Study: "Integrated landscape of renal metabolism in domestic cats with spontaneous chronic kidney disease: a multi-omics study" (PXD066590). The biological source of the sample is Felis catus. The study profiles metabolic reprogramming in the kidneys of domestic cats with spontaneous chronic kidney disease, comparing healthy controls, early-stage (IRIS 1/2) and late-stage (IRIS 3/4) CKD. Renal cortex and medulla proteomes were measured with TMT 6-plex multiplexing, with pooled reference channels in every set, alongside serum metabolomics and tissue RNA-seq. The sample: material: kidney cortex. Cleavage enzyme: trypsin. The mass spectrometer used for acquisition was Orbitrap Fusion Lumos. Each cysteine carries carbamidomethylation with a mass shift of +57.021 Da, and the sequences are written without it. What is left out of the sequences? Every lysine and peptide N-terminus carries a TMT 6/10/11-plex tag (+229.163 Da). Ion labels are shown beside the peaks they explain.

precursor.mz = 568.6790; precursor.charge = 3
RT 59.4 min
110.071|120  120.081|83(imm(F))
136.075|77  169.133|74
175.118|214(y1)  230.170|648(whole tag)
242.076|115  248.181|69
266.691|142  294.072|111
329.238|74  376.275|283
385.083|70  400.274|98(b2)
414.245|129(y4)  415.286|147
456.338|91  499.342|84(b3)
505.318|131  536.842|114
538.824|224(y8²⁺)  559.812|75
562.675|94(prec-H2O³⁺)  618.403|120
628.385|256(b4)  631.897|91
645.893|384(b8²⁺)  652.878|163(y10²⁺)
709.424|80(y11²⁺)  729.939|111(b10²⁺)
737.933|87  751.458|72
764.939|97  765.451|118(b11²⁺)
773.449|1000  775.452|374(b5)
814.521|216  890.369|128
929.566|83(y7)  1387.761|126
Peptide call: GIVEFASKPAAR (confident)
Chemical formula: C72[13C]8H132N18[15N]2O20
Monoisotopic mass: 1703.0136 Da
Mass error: +0.9 ppm
Cleavages seen: 8 of 11
Source protein: RRM domain-containing protein (SFPQ, A0ABI7ZG06)